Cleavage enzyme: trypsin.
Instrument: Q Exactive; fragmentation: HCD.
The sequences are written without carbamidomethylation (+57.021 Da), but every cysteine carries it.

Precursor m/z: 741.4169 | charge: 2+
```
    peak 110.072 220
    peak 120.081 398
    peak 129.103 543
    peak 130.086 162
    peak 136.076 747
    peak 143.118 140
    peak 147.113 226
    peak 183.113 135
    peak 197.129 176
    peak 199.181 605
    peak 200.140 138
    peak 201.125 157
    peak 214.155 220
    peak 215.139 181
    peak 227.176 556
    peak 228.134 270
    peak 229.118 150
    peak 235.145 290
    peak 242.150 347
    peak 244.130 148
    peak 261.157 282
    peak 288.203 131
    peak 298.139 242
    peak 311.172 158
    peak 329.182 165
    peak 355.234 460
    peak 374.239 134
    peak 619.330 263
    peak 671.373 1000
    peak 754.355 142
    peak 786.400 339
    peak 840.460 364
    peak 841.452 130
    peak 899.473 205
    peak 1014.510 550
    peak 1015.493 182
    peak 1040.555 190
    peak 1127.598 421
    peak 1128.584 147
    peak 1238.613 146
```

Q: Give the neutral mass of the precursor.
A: A neutral mass of 1480.819 Da follows from (m/z − 1.00728) × 2.

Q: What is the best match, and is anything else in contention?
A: ILQIDIDPAEINK
Confidence in the match: 0.99

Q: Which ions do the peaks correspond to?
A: 129.103 is y1-H2O; 130.086 is y1-NH3; 147.113 is y1; 199.181 is a2; 200.140 is internal IN-CO; 201.125 is internal ID-CO; 214.155 is internal LQ-CO; 227.176 is b2; 228.134 is internal IN; 229.118 is internal ID; 242.150 is internal LQ; 244.130 is y2-NH3; 261.157 is y2; 298.139 is internal PAE; 355.234 is b3; 374.239 is y3; 619.330 is y11-H2O²⁺; 671.373 is y6; 786.400 is y7; 1014.510 is y9; 1127.598 is y10

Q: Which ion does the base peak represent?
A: The peak at m/z 671.373 belongs to y6, i.e. the last 6 residues (PAEINK), charge 1+.

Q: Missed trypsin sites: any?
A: Missed cleavages: none.

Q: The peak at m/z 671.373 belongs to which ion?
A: The signal at m/z 671.373 corresponds to y6, namely the last 6 residues (PAEINK), charge 1+.